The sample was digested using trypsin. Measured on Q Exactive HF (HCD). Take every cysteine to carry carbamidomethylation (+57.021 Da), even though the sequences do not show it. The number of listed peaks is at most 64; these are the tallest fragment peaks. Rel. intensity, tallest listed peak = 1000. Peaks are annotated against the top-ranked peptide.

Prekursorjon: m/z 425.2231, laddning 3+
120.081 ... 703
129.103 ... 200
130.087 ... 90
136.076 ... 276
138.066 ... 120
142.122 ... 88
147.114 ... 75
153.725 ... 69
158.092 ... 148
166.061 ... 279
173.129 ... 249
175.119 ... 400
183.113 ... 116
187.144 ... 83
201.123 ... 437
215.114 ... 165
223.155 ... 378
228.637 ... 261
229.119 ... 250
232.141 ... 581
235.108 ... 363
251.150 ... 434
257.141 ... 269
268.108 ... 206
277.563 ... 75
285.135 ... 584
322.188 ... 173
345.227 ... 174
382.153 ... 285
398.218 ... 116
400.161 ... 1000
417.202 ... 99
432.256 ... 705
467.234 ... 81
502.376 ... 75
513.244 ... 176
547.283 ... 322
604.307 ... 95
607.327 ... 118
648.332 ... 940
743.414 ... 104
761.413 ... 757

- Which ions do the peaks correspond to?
  120.081 imm(F) | 158.092 y1-NH3 | 175.119 y1 | 201.123 a2 | 215.114 y2-NH3 | 223.155 HL-CO internal | 229.119 b2 | 232.141 y2 | 251.150 HL internal | 257.141 FH-CO internal | 285.135 FH internal | 345.227 y3 | 398.218 FHL internal | 400.161 DFH internal | 432.256 y4 | 513.244 b4 | 547.283 y5 | 648.332 y6 | 761.413 y7

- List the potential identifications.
  IDFHLTDSIGR, 99%

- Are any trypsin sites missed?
  No, none.

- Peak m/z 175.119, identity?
  m/z 175.119 is labelled y1, which refers to the last residue (R), charge 1+.